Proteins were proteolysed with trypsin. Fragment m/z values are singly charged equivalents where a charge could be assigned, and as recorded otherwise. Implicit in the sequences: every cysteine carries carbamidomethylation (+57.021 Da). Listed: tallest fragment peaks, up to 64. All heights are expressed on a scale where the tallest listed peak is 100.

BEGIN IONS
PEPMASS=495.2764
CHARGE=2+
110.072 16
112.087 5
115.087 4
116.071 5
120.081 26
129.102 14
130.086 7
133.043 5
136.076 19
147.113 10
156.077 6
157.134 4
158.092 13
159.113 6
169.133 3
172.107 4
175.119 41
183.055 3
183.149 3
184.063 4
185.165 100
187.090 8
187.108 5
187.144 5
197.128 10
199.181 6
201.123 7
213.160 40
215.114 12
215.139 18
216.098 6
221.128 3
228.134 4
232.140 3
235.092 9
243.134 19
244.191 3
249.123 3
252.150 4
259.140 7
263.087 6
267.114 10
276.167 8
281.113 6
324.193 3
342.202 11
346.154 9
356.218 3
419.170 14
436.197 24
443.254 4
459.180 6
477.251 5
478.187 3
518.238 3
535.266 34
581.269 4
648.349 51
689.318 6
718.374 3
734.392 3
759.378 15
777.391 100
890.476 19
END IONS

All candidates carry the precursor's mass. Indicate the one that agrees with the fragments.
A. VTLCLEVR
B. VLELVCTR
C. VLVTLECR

Choice B (VLELVCTR). How many b and y ions does each candidate match? 3 for A, 9 for B and 4 for C.

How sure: 0.99
Fragment ions: 175.119 -> y1 +R | 276.167 -> y2 +T | 436.197 -> y3 +C | 535.266 -> y4 +V | 648.349 -> y5 +L | 777.391 -> y6 +E | 890.476 -> y7 +L | 213.160 -> b2 +VL | 342.202 -> b3 +E | 158.092 -> y1-NH3 | 259.140 -> y2-NH3 | 419.170 -> y3-NH3 | 518.238 -> y4-NH3 | 759.378 -> y6-H2O | 324.193 -> b3-H2O | 185.165 -> a2 | 215.139 -> int LE-CO | 243.134 -> int LE | 356.218 -> int LEL | 112.087 -> Imm-R-NH3 | 133.043 -> Imm-C(cam)